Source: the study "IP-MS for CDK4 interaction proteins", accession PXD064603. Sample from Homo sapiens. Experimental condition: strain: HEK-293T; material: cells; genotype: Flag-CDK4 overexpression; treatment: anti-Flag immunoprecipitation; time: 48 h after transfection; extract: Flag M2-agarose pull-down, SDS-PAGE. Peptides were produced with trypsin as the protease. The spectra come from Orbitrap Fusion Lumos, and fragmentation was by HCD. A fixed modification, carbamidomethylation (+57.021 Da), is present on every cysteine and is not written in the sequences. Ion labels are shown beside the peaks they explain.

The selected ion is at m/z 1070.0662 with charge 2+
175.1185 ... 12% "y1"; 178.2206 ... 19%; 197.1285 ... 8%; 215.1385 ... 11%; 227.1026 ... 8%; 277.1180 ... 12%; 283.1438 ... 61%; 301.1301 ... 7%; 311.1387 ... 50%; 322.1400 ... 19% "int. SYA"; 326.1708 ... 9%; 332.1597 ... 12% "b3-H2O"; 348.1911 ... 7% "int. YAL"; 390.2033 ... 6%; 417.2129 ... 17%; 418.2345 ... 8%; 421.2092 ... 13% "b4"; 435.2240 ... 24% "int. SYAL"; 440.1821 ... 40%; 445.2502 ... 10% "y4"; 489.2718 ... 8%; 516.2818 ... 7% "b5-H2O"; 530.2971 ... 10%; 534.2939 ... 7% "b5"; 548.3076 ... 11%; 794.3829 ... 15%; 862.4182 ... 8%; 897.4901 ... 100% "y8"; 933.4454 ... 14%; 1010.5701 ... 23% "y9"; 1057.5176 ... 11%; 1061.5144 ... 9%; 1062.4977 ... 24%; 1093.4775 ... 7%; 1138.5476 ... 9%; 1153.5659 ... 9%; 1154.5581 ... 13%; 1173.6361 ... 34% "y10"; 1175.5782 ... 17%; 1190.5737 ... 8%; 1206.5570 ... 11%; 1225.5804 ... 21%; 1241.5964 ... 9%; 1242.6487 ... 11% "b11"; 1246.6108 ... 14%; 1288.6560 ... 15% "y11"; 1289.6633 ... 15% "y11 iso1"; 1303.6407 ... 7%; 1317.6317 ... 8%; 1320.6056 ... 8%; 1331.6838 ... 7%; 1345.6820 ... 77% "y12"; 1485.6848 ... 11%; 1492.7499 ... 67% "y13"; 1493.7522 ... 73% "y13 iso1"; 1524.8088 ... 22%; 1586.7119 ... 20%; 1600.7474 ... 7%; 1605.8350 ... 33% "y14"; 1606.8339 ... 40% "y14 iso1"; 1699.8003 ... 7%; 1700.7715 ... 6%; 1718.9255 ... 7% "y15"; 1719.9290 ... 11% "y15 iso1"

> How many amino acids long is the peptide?
A total of 19 residues.

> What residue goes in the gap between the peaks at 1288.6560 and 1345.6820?
Peak-to-peak difference 57.0260; matches glycine (G), residue mass 57.0215.

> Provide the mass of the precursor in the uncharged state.
In daltons, 2138.118, from (m/z − 1.00728) × 2.

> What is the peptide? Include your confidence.
VSYALLFGDYLPQNIQAAR
Probability: 99%

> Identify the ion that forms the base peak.
m/z 897.4901 corresponds to y8, i.e. the last 8 residues (PQNIQAAR), charge 1+.